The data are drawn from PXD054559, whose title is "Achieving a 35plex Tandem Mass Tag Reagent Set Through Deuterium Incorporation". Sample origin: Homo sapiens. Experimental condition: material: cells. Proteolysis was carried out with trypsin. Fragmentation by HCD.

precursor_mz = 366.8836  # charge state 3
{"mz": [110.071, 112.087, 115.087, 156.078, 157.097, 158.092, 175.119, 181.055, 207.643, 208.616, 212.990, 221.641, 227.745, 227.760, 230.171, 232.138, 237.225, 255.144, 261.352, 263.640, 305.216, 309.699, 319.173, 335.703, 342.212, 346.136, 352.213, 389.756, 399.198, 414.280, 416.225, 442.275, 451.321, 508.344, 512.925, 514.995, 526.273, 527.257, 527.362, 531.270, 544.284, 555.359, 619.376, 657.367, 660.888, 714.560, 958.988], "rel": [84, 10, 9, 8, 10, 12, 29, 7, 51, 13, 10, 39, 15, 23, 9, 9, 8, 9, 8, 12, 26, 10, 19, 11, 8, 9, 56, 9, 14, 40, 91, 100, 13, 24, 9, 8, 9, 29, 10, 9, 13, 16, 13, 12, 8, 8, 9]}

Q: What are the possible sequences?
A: {"(tmtpro)-HLQPSGR": "99%"}

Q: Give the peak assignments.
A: y_1 175.119, y_2 232.138, y_3 319.173, y_4 416.225, y_4²⁺ 208.616, y_5 544.284, y_6 657.367, b_1 442.275, b_1²⁺ 221.641, b_2 555.359, b_3²⁺ 342.212, y_1-NH3 158.092, y_4-NH3 399.198, y_5-H2O 526.273, y_5-NH3 527.257, y_5-H2O²⁺ 263.640, a_1 414.280, a_2 527.362, imm H 110.071, imm R-NH3 112.087, intact tag 305.216

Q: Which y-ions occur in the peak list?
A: y1, y2, y3, y4, y5 and y6.

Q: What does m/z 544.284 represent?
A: Assignment for m/z 544.284: y_5, i.e. the last 5 residues (QPSGR), charge 1+.

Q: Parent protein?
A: ALK tyrosine kinase receptor (ALK, Q9UM73), residues 354 to 360 (other genes whose proteins hold it: 2).

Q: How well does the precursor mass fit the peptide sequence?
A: Theory gives m/z 366.8828; the error is then +2.1 ppm.